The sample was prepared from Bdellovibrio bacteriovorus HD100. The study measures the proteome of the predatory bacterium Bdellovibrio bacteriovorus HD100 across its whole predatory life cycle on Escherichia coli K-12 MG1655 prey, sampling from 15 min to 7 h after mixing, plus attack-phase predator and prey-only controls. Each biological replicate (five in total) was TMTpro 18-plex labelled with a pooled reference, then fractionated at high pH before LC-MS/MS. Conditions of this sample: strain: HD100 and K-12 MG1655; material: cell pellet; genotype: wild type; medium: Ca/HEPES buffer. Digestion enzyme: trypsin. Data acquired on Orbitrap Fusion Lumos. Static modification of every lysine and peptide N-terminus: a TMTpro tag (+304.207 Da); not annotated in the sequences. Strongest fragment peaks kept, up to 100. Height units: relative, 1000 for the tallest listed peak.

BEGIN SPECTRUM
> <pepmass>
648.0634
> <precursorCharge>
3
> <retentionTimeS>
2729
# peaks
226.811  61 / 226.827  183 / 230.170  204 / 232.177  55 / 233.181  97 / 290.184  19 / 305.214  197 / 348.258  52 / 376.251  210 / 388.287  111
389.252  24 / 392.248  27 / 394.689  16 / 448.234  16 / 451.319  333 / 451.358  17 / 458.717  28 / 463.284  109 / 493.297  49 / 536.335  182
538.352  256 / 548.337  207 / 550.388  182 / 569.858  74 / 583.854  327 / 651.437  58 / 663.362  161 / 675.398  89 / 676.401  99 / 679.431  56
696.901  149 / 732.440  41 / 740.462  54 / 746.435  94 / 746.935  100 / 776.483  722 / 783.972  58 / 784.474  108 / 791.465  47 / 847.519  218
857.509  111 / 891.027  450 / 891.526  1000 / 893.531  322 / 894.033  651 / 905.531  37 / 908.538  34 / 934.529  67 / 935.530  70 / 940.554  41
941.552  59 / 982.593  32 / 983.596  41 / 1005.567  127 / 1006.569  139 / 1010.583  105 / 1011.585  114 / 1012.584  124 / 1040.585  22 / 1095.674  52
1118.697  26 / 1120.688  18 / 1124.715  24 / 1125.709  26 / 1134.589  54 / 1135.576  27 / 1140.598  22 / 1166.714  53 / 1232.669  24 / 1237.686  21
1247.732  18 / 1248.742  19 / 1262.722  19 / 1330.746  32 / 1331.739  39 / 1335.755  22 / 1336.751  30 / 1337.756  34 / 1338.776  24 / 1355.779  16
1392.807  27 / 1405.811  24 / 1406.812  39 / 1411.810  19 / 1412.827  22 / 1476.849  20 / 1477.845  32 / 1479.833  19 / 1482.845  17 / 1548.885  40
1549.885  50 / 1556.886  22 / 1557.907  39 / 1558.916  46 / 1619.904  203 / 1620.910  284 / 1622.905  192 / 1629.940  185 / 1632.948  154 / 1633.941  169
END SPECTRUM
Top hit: ASAEKAPEVK
Probability: 99%
Next best: none found
PTMs: only the fixed ones; Elemental formula: C68[13C]21H151N15[15N]6O25; Theoretical neutral mass: 1941.1717 Da; Precursor error: -1.7 ppm; Intensity explained: 32%; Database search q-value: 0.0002; Protein's organism: Bdellovibrio bacteriovorus
Peak assignments: y1 at 451.319 | y2 at 550.388 | y3 at 679.431 | y4 at 776.483 | y5 at 847.519 | y8++ at 740.462 | y9++ at 783.972 | b1 at 376.251 | b2 at 463.284 | b4 at 663.362 | b5 at 1095.674 | b5++ at 548.337 | b6 at 1166.714 | b6++ at 583.854 | b8 at 1392.807 | b8++ at 696.901 | b9++ at 746.435 | a1 at 348.258 | whole tag at 305.214 | b9++ 13C at 746.935 | y9++ 13C at 784.474